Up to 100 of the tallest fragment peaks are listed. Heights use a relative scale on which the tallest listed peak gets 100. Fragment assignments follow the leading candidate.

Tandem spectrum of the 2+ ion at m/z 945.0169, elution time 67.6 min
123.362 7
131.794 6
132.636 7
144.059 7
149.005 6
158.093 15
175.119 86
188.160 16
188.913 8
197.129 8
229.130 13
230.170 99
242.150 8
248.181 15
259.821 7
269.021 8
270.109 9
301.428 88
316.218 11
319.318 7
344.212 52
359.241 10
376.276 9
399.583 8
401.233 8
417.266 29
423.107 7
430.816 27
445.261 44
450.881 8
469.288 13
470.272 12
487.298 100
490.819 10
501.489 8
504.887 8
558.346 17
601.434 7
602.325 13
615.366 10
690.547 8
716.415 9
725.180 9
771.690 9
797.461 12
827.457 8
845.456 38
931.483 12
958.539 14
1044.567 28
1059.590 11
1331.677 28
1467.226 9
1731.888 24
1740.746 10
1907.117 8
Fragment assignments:
* 158.093 = y1-NH3
* 175.119 = y1
* 229.130 = y2-NH3
* 230.170 = cleaved tag
* 242.150 = int. QL
* 316.218 = a1
* 344.212 = b1
* 359.241 = y3
* 417.266 = a2
* 445.261 = b2
* 469.288 = y4-H2O
* 470.272 = y4-NH3
* 487.298 = y4
* 558.346 = b3
* 602.325 = y5
* 615.366 = b4
* 716.415 = b5
* 845.456 = b6
* 931.483 = y8
* 958.539 = b7
* 1044.567 = y9
* 1059.590 = b8
* 1331.677 = y12
ID: (+229.16)-NTLGTEITVEDQLAR
Confidence: 0.99
PTMs: a TMT 6/10/11-plex tag on the N-terminus
Chemical formula: C77[13C]4H138N21[15N]O29
Intensity explained: 63%
Bonds covered: 12 of 14
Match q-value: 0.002
Species: Mus musculus
Observed mass: 1888.019 Da
Stretches of unproven order: V9-E10, L13-A14

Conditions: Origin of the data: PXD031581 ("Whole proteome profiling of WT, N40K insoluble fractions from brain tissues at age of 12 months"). In terms of species, the sample is from Mus musculus. Digestion was done with trypsin. Precursors were fragmented using HCD; instrument: Q Exactive HF.